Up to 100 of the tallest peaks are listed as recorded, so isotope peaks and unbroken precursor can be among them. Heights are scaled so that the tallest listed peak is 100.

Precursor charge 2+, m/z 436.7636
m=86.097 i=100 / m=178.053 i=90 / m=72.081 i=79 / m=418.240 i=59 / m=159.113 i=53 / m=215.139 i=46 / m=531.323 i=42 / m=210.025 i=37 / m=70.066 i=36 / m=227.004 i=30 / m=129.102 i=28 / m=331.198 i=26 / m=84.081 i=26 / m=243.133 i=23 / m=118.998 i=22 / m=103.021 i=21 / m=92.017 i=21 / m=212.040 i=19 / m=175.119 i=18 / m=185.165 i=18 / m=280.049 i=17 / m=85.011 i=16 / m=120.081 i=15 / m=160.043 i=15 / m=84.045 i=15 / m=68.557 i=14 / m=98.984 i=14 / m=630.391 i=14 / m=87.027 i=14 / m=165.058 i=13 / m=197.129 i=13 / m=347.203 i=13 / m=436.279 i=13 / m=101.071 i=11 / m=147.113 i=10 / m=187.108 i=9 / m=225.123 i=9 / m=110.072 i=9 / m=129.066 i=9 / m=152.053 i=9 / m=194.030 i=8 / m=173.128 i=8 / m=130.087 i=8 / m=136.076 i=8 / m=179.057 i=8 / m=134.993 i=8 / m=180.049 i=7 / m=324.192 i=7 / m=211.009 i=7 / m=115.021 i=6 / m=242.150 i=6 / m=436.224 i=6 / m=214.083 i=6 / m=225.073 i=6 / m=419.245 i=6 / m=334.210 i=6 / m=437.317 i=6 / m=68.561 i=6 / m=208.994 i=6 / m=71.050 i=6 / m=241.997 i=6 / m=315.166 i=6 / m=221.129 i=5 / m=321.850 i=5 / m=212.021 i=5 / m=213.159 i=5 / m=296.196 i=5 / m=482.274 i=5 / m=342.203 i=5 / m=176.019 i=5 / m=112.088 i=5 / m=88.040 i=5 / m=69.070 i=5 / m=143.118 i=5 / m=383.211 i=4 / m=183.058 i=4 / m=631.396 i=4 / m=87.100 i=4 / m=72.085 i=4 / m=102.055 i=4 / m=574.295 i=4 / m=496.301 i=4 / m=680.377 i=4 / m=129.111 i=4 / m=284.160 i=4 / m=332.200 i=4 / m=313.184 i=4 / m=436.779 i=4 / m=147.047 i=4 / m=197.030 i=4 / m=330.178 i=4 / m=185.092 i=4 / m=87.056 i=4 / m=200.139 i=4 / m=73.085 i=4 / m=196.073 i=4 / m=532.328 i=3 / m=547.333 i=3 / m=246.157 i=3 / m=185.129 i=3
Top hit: ELVIATAR (prob. 99%)
Elemental formula: C38H69N11O12
Explained intensity: 35%
Cleavages seen: 6 of 7
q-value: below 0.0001
Source protein: Zinc finger CCCH domain-containing protein 33 (ZFN1, Q8GXX7)
Residues: 70-77
Order not fixed by the main ion series: E1-L2
Matched peaks: 72.081 -> imm V; 73.085 -> imm V isotope; 84.045 -> imm E-H2O; 86.097 -> imm L/I; 87.100 -> imm L/I isotope; 102.055 -> a1; 112.088 -> imm R-NH3; 175.119 -> y1; 215.139 -> a2; 225.123 -> b2-H2O; 243.133 -> b2; 246.157 -> y2; 324.192 -> b3-H2O; 330.178 -> y3-NH3; 342.203 -> b3; 347.203 -> y3; 418.240 -> y4; 419.245 -> y4 isotope; 531.323 -> y5; 532.328 -> y5 isotope; 630.391 -> y6; 631.396 -> y6 isotope

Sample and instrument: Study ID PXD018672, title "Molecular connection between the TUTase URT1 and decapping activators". The sample was prepared from Arabidopsis thaliana. Cleavage enzyme: trypsin.